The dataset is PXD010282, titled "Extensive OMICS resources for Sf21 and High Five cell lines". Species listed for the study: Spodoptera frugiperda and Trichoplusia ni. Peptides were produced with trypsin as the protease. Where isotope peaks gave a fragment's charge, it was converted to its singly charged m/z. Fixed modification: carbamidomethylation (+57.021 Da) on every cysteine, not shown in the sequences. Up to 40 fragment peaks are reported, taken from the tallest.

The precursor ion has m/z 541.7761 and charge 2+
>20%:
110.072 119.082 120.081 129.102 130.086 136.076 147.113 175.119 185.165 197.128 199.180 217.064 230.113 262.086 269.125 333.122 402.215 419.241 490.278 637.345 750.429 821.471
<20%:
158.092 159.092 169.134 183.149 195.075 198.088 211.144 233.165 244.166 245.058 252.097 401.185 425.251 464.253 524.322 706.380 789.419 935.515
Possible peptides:
1. M[Oxidation]NALFAPFR (99%)
Modifications: oxidation on M1 | Calculated mass: 1081.5379 Da | Precursor mass error: -0.2 ppm | Share of listed intensity explained: 53% | Bonds covered: 7 of 8 | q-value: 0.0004 | Observed mass: 1081.538 Da
Explained peaks: 120.08 (Imm-F), 158.09 (y1-17), 175.12 (y1), 198.09 (b2-64), 245.06 (b2-17), 262.09 (b2), 269.13 (b3-64), 333.12 (b3), 402.22 (y3-17), 419.24 (y3), 490.28 (y4), 637.35 (y5), 750.43 (y6), 821.47 (y7), 935.52 (y8)